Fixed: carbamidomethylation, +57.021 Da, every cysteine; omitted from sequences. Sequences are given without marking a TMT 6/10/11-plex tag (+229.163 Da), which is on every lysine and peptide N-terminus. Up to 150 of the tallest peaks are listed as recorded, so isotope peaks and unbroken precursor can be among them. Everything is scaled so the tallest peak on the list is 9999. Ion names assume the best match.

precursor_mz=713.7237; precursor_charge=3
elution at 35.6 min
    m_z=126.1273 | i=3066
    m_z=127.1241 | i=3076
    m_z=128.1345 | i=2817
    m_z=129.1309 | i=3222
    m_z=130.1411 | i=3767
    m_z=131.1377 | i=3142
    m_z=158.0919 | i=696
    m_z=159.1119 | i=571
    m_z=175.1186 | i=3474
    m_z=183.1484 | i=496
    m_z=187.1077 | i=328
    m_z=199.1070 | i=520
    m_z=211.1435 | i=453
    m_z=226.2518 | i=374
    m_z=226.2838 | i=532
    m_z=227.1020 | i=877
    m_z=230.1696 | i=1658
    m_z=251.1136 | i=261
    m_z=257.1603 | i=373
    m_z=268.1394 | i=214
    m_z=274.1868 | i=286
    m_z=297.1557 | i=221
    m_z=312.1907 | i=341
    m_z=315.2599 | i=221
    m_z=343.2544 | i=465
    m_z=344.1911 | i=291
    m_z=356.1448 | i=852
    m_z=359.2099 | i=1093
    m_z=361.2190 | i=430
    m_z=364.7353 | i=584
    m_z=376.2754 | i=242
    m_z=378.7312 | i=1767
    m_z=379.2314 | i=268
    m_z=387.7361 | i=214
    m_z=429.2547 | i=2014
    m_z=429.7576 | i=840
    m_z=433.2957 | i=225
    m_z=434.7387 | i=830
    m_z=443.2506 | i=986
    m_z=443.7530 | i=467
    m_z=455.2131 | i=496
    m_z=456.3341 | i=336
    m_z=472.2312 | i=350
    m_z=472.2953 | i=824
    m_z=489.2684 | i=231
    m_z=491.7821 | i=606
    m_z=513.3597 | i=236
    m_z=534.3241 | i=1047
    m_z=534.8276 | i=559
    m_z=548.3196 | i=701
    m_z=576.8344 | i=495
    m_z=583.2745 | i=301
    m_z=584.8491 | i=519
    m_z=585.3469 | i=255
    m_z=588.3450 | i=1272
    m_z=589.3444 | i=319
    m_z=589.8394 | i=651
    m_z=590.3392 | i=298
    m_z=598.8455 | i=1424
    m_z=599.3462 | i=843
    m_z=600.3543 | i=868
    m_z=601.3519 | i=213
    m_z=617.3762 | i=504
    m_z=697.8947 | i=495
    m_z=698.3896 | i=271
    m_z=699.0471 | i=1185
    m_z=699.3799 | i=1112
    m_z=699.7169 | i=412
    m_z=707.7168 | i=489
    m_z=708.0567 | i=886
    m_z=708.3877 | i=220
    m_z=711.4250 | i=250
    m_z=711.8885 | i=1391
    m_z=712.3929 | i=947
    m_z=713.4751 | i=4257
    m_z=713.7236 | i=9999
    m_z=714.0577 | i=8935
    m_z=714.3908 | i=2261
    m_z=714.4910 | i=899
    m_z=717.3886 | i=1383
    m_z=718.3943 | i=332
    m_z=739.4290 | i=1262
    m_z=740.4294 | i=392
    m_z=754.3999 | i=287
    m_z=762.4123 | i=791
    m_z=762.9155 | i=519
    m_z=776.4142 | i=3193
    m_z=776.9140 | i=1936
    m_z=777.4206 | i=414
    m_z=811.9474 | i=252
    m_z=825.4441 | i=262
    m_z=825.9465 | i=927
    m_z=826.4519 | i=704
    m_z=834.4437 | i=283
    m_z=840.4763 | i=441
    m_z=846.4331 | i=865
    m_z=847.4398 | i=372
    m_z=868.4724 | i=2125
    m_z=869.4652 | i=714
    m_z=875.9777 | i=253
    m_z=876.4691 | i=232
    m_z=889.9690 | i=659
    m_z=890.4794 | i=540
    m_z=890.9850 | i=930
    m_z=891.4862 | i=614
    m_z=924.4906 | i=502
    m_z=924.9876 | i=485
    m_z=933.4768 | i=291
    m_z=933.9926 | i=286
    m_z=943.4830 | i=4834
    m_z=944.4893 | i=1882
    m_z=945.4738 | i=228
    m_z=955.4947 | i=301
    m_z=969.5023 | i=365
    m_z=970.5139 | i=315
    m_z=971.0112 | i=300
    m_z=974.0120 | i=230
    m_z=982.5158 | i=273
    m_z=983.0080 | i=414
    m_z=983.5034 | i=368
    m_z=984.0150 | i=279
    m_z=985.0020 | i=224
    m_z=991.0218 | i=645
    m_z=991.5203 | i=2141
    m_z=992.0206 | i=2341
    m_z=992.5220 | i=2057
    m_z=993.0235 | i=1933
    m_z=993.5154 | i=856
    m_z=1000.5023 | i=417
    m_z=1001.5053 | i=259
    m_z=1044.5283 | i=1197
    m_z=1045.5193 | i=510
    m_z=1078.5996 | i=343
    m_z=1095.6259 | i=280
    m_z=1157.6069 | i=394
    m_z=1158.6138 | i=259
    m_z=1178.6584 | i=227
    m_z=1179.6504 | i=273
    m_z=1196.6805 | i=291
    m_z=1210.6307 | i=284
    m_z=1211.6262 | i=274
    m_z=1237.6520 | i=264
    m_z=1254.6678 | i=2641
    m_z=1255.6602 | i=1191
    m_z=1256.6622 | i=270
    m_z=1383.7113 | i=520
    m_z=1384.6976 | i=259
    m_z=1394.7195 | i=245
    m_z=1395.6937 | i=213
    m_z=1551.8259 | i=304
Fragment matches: 175.1186 is y_1 +R | 274.1868 is y_2 +V | 361.2190 is y_3 +S | 588.3450 is y_5 +VQ | 717.3886 is y_6 +E | 846.4331 is y_7 +E | 943.4830 is y_8 +P | 1044.5283 is y_9 +T | 1157.6069 is y_10 +L | 1254.6678 is y_11 +P | 1383.7113 is y_12 +E | 834.4437 is y_14++ +QR | 890.9850 is y_15++ +L | 359.2099 is b_1 +E | 472.2953 is b_2 +L | 600.3543 is b_3 +Q | 378.7312 is b_4++ +R | 443.2506 is b_5++ +E | 491.7821 is b_6++ +P | 1095.6259 is b_7 +L | 548.3196 is b_7++ | 1196.6805 is b_8 +T | 598.8455 is b_8++ | 711.8885 is b_10++ +PE | 1551.8259 is b_11 +E | 776.4142 is b_11++ | 825.9465 is b_12++ +V | 889.9690 is b_13++ +Q | 158.0919 is y_1-NH3 | 257.1603 is y_2-NH3 | 344.1911 is y_3-NH3 | 1237.6520 is y_11-NH3 | 739.4290 is b_4-NH3 | 868.4724 is b_5-NH3 | 434.7387 is b_5-NH3++ | 1078.5996 is b_7-NH3 | 1178.6584 is b_8-H2O | 1179.6504 is b_8-NH3 | 589.8394 is b_8-H2O++ | 924.4906 is b_14-H2O++ | 974.0120 is b_15-H2O++ | 707.7168 is precursor-H2O+++ | 708.0567 is precursor-NH3+++ | 713.7236 is precursor+++ | 159.1119 is int SV-CO | 183.1484 is int PL-CO | 187.1077 is int SV | 199.1070 is int TP | 211.1435 is int PL | 227.1020 is int EP | 312.1907 is int PLT | 356.1448 is int PEE | 455.2131 is int PEEV | 583.2745 is int PEEVQ | 230.1696 is tag ion | 126.1273 is reporter | 127.1241 is reporter | 128.1345 is reporter | 129.1309 is reporter | 130.1411 is reporter | 131.1377 is reporter | 379.2314 is b_4++ isotope | 443.7530 is b_5++ isotope | 589.3444 is y_5 isotope | 590.3392 is b_8-H2O++ isotope | 599.3462 is b_8++ isotope | 601.3519 is b_3 isotope | 708.3877 is precursor-NH3+++ isotope | 712.3929 is b_10++ isotope | 714.0577 is precursor+++ isotope | 714.3908 is precursor+++ 2nd isotope | 718.3943 is y_6 isotope | 740.4294 is b_4-NH3 isotope | 776.9140 is b_11++ isotope | 777.4206 is b_11++ 2nd isotope | 826.4519 is b_12++ isotope | 847.4398 is y_7 isotope | 891.4862 is y_15++ isotope | 924.9876 is b_14-H2O++ isotope | 944.4893 is y_8 isotope | 1158.6138 is y_10 isotope | 1255.6602 is y_11 isotope | 1256.6622 is y_11 2nd isotope
Ranked matches: {"ELQREPLTPEEVQSVR": 0.99}
PTMs: only the fixed ones
Chemical formula: C89[13C]4H156N25[15N]O31
Theoretical neutral mass: 2138.1534 Da
Precursor error: -1.9 ppm
Intensity explained: 72%
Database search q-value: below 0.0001
Source protein: Anamorsin (CIAPIN1, Q6FI81)
Organism: Homo sapiens
Measured neutral mass: 2138.149 Da
Order taken from the database: none

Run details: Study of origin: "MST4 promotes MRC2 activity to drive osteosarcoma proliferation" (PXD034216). The sample was obtained from Homo sapiens. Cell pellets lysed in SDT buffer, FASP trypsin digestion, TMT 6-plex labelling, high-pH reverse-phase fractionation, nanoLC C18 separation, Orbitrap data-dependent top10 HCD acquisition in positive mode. Sample details: strain: SaOS-2; material: osteosarcoma cells; tmt mix: MST4 overexpression and empty vector control, three replicates each. The enzyme used for digestion was trypsin. Precursors were fragmented using HCD; instrument: Orbitrap Fusion.